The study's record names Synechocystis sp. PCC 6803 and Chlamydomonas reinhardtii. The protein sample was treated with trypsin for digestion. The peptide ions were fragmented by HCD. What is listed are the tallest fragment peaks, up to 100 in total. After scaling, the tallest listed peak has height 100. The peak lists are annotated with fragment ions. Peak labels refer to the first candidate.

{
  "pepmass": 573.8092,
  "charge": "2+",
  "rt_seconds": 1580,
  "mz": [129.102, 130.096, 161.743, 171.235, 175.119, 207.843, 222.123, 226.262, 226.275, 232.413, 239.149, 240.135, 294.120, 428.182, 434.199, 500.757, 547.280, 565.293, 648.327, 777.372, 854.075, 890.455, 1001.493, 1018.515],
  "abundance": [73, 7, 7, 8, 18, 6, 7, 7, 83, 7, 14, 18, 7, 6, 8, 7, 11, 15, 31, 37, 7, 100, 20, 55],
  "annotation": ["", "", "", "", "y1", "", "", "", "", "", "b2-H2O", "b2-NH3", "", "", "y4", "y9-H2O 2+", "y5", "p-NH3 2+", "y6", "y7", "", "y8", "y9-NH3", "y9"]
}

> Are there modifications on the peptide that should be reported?
No, nothing to report.

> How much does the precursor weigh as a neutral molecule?
Evaluating 2 × (m/z − 1.00728) gives 1145.604 Da.

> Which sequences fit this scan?
KQLETLSGDR - firm

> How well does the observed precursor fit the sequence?
The expected m/z is 573.8093, making the error -0.2 ppm.